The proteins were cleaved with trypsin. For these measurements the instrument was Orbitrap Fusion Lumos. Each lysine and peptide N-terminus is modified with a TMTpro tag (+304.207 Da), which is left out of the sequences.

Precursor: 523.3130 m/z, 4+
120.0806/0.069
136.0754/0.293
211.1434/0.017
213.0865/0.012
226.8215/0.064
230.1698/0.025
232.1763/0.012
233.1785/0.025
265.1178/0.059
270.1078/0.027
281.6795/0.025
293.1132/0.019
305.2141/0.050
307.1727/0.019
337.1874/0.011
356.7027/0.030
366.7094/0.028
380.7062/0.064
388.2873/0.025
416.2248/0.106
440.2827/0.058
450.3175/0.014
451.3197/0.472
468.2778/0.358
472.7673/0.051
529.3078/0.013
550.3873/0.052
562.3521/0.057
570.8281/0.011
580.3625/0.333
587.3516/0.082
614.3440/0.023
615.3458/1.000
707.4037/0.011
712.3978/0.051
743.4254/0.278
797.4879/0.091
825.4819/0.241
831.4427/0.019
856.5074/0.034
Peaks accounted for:
- y1 +K, 451.3197
- y2 +V, 550.3873
- b3(2+) +HGN, 307.1727
- b4(2+) +F, 380.7062
- b5 +A, 831.4427
- b5(2+), 416.2248
- b6(2+) +L, 472.7673
- b7(2+) +L, 529.3078
- b8-H2O(2+), 570.8281
- PDG internal, 270.1078
- imm(F), 120.0806
- whole tag, 305.2141
Top candidate: HGNFALLTPDGLVK, 99%
PTMs: only the fixed ones
Molecular formula: C84[13C]14H158N20[15N]4O25
Theoretical neutral mass: 2089.2181 Da
Precursor mass error: +2.3 ppm
Explained intensity: 23%